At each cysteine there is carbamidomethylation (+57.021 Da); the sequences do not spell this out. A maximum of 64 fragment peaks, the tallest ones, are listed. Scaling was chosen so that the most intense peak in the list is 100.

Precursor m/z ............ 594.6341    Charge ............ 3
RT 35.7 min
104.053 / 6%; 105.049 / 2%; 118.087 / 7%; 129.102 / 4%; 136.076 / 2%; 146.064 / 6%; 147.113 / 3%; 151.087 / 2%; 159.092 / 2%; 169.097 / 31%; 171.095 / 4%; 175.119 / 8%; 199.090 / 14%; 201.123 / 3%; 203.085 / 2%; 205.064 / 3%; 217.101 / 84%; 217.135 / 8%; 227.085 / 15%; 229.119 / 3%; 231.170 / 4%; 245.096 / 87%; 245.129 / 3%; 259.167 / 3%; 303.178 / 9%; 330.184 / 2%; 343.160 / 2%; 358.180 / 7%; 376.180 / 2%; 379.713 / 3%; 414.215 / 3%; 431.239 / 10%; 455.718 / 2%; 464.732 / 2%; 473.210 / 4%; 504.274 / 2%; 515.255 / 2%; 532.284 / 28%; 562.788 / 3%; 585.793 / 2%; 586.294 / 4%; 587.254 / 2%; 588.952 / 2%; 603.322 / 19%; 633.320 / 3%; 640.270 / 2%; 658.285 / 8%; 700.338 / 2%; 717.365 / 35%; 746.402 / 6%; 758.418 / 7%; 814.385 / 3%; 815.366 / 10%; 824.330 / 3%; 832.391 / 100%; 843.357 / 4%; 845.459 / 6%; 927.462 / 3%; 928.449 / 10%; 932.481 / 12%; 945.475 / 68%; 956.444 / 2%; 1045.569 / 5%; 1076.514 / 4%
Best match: WDHEQQLVLEKNDK (very likely)
Chemical formula: C78H120N22O26 | Theoretical neutral mass: 1780.8744 Da | Mass error: +3.4 ppm | Share of listed intensity explained: 5% | Bond coverage: 7 of 13 | Protein match: Peptide ABC transporter substrate-binding protein (KB449_21935, A0ABT6TL90) | Position in protein: 245-258 | Precursor neutral mass: 1780.880 Da | Order taken from the database: W1-Q6, N12-D13
Marked peaks: 147.113 y1 | 376.180 y3 | 504.274 y4 | 633.320 y5 | 746.402 y6 | 845.459 y7 | 824.330 b6 | 129.102 y1-H2O | 588.952 parent-NH3^3 | 159.092 immonium W

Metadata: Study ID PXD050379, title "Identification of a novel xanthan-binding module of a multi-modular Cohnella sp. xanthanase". Source species: Cohnella sp. Sample details: strain: 56 VKM B-36720; genome: JAZDQE000000000; material: culture supernatant (secretome); extract: in-gel tryptic digest. Proteins were cut into peptides with trypsin. Which instrument and fragmentation? Q Exactive HF and HCD.